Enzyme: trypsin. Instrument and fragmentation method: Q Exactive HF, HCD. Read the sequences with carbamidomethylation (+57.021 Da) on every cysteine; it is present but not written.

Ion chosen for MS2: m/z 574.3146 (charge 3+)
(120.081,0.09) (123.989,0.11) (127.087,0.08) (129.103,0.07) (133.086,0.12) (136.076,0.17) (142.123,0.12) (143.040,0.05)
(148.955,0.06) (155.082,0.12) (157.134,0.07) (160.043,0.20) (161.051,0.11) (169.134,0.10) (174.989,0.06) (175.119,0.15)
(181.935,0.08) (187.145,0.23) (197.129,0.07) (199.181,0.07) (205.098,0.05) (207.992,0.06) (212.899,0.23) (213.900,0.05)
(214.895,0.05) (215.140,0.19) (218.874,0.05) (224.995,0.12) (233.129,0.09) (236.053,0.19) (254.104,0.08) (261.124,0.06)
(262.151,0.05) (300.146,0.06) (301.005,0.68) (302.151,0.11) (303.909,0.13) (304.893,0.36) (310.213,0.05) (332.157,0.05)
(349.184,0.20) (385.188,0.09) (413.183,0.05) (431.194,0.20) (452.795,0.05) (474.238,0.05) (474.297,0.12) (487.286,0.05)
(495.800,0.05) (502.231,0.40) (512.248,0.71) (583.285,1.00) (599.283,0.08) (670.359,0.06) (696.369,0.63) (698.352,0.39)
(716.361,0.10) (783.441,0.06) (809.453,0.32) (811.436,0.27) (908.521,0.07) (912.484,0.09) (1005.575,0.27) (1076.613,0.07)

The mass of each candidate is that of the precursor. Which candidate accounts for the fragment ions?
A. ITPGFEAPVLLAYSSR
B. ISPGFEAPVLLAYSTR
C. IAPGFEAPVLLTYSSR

ITPGFEAPVLLAYSSR (A).

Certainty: confident, 99%
Ions assigned:
120.081  imm(F)
127.087  internal PG-CO
136.076  imm(Y)
155.082  internal PG
175.119  y1
187.145  a2
197.129  b2-H2O
205.098  internal GF
215.140  b2
262.151  y2
302.151  internal PGF
310.213  internal PVL
332.157  y3-NH3
349.184  y3
431.194  internal PGFE
502.231  internal PGFEA
512.248  y4
583.285  y5
599.283  internal PGFEAP
696.369  y6
698.352  b7-H2O
716.361  b7
809.453  y7
908.521  y8
912.484  b9
1005.575  y9
1076.613  y10